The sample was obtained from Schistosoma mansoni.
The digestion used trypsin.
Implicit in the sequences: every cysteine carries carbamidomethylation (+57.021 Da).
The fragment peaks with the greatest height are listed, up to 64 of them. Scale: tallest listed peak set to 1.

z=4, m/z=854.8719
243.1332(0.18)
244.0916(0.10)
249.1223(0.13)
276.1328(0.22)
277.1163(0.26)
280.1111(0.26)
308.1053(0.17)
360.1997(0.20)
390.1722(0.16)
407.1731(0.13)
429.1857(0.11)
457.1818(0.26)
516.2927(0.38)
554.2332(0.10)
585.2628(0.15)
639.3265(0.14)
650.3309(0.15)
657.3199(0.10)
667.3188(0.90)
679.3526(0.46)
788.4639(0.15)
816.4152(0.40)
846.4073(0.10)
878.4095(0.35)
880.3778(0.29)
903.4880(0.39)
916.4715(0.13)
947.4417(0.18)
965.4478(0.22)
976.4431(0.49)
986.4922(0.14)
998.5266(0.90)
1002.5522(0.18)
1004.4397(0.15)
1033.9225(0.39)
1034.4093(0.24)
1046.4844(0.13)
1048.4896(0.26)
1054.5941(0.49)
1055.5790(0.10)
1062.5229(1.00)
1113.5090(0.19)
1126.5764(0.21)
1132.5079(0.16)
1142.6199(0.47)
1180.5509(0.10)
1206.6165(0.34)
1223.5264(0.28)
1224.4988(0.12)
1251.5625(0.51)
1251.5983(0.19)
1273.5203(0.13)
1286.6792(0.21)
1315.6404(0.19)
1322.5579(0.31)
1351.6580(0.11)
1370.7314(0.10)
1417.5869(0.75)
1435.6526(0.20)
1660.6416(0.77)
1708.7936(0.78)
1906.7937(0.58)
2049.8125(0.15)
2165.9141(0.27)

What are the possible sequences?
* N[+0.9840]GFHPIPNSTNAVCFVNEGSCHCHYGVGQR (prob. 95%)

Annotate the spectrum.
244.0916 NE internal
280.1111 CF-CO internal
308.1053 CF internal
360.1997 y3
407.1731 VCF internal
429.1857 a4
457.1818 b4
516.2927 y5
554.2332 b5
585.2628 PNSTNA internal
639.3265 a6
667.3188 b6
679.3526 y6
816.4152 y7
878.4095 b8
880.3778 y15++
947.4417 b9-H2O
965.4478 b9
976.4431 y8
1033.9225 y17++
1048.4896 b10-H2O
1113.5090 y9
1180.5509 b11
1251.5625 b12
1273.5203 y10
1417.5869 y12
1660.6416 y14
1906.7937 y16
2049.8125 y17-NH3
2165.9141 y18

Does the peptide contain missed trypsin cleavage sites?
It has none.

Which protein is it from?
Uncharacterized protein (A0A5K4FAK2), residues 268 to 297.

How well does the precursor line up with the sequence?
Theory gives m/z 854.8740; the error is then -2.5 ppm.

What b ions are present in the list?
b4, b5, b6, b8, b9, b11 and b12.